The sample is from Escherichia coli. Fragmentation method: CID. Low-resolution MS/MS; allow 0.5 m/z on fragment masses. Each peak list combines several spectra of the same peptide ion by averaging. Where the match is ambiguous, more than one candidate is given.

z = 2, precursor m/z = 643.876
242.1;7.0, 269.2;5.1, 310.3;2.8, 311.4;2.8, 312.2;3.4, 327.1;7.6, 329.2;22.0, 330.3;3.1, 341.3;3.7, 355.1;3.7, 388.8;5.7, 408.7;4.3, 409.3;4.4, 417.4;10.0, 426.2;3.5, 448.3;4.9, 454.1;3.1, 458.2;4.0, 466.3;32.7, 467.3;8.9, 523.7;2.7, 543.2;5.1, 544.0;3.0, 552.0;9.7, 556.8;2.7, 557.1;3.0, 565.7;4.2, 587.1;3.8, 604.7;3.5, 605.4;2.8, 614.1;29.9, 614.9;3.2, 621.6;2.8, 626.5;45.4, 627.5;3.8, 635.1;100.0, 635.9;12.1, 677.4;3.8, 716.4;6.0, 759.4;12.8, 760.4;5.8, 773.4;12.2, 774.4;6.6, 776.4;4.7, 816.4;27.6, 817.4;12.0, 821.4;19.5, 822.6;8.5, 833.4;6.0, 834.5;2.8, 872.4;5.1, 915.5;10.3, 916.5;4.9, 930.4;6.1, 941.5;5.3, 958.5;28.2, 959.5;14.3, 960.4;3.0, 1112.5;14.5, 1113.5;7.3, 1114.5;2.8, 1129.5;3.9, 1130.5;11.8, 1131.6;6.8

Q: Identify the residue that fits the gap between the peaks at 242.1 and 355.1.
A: Peak-to-peak difference 113.0; matches leucine or isoleucine (L/I), residue mass 113.1.

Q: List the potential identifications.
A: LAGLVGPGRHPGR
Est. probability: 0.99

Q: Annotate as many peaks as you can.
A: 329.2 (y3), 466.3 (y4), 776.4 (y7), 833.4 (y8), 417.4 (y8^2), 552.0 (y11^2), 242.1 (b3), 355.1 (b4), 821.4 (b9), 958.5 (b10), 1112.5 (b12), 312.2 (y3-17), 759.4 (y7-17), 816.4 (y8-17), 915.5 (y9-17), 941.5 (b10-17), 327.1 (a4), 426.2 (a5), 635.1 (prec-18^2), 467.3 (y4 13C), 760.4 (y7-17 13C), 817.4 (y8-17 13C), 822.6 (b9 13C), 834.5 (y8 13C), 916.5 (y9-17 13C), 959.5 (b10 13C), 1113.5 (b12 13C)